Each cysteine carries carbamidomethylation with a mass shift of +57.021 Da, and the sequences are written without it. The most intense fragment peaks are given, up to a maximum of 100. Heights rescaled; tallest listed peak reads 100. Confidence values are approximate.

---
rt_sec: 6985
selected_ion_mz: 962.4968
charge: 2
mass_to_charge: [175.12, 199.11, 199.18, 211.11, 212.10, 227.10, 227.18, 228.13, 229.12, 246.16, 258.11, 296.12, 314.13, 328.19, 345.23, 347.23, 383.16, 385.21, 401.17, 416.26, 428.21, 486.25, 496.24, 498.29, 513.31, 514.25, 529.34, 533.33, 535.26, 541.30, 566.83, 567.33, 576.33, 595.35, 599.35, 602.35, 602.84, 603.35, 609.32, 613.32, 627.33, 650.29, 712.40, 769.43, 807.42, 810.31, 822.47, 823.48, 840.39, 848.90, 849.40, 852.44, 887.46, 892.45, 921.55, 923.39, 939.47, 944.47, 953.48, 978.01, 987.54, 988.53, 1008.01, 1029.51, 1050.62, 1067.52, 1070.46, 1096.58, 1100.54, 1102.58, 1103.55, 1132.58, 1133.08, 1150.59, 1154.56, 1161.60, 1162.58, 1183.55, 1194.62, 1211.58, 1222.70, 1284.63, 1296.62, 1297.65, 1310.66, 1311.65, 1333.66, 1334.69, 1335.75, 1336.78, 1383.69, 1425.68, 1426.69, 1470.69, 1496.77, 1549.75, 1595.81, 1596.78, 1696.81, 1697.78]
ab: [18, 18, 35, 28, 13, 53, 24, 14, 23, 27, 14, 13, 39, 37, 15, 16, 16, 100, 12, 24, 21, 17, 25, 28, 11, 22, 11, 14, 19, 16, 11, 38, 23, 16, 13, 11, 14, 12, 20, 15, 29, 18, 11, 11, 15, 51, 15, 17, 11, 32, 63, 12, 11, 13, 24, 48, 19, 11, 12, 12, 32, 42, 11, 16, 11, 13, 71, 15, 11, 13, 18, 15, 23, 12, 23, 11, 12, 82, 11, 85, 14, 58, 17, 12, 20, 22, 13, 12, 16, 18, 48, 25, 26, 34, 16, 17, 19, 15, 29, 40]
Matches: {"AVQELVGMIFDVESMKK": 0.90}
Mods: none
Chemical formula: C85H142N20O26S2
Calculated mass: 1922.9846 Da
Intensity explained: 8%
Bonds covered: 4 of 16
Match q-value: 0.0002
Order taken from the database: A1-E4, G7-M8, I9-K17
Peak assignments:
428.21	b4
541.30	b5
953.48	precursor-H2O++
1096.58	y9
1284.63	y11
1383.69	y12
1496.77	y13
Apparently also in the isolation window: RPLIDQVVQTALSETQDPEEVSVTVK/3 at m/z 961.17, with y3 347.23, y5 533.33, b5 595.35, b7 822.47, b8 921.55, y9 987.54

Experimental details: The biological material was derived from Cricetulus griseus. Sample conditions: strain: CHO-K1 (monoclonal antibody producing); material: cells; medium: SFM-II; treatment: 37 °C (no shift). Proteins were proteolysed with trypsin. Instrument = Orbitrap Eclipse; fragmentation = HCD.